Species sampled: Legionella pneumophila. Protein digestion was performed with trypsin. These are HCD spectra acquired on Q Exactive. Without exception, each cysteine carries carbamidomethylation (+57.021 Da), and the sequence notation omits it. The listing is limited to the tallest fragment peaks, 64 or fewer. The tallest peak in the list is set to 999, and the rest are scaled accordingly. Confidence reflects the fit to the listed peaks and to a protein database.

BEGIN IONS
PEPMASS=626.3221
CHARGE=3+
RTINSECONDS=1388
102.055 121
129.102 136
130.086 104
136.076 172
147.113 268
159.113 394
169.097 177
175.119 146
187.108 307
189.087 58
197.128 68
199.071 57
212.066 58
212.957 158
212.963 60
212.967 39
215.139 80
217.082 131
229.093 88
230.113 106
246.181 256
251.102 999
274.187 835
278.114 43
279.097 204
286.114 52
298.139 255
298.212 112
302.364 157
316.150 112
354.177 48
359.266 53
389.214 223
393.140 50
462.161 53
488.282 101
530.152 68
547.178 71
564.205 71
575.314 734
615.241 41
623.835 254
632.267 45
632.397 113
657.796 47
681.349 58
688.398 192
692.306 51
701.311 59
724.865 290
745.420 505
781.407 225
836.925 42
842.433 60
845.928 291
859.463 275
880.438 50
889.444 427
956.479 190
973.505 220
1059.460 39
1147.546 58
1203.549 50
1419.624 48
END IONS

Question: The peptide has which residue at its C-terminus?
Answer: K (lysine).

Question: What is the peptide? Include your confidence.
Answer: {"VSELSDERVDDATTIVK": "99%"}

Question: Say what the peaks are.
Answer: 102.06: imm(E), 129.10: y1-H2O, 130.09: y1-NH3, 147.11: y1, 159.11: a2, 169.10: b2-H2O, 187.11: b2, 246.18: y2, 298.14: b3-H2O, 316.15: b3, 359.27: y3, 623.84: y11^2, 632.40: y6, 681.35: y12^2, 724.87: y13^2, 781.41: y14^2, 836.93: y15-H2O^2, 845.93: y15^2, 880.44: y16-H2O^2, 889.44: y16^2
Probably co-isolated: DYNNGLSVDVR (2+, m/z 626.30): 175.12: y1, 274.19: y2, 279.10: b2, 389.21: y3, 393.14: b3, 488.28: y4, 564.21: b5, 575.31: y5, 688.40: y6, 745.42: y7, 859.46: y8, 973.51: y9